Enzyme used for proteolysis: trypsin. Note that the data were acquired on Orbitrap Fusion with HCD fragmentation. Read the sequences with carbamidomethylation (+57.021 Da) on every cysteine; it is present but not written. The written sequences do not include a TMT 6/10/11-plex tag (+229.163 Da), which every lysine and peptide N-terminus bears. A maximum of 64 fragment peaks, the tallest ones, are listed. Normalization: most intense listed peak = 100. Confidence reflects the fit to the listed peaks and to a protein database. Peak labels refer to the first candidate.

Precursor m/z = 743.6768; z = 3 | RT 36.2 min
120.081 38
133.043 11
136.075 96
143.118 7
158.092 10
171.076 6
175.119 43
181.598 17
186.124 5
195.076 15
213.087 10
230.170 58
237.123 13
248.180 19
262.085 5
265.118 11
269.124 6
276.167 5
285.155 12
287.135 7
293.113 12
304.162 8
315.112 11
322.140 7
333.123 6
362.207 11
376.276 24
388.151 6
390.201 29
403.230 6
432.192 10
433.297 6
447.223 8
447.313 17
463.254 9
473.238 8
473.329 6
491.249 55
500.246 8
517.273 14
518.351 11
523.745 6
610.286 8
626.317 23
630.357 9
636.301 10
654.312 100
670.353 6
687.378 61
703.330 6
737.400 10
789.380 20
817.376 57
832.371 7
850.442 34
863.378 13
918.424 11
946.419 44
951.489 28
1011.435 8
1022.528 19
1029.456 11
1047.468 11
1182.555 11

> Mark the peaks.
175.119: y1 +R
304.162: y2 +E
403.230: y3 +V
517.273: y4 +N
630.357: y5 +L
687.378: y6 +G
850.442: y7 +Y
951.489: y8 +T
1022.528: y9 +A
1182.555: y10 +C
390.201: b1 +C
491.249: b2 +T
654.312: b3 +Y
817.376: b4 +Y
946.419: b5 +E
1047.468: b6 +T
158.092: y1-NH3
287.135: y2-NH3
500.246: y4-NH3
670.353: y6-NH3
473.238: b2-H2O
636.301: b3-H2O
1029.456: b6-H2O
362.207: a1
463.254: a2
626.317: a3
789.380: a4
918.424: a5
237.123: int TY-CO
262.085: int TC
265.118: int TY
285.155: int GLN
293.113: int YE
315.112: int TCA-H2O
322.140: int TYG
333.123: int TCA
133.043: immonium C(cam)
136.075: immonium Y
230.170: tag ion

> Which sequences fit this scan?
CTYYETCATYGLNVER
Probability: 99%

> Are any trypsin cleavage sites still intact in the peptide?
None present.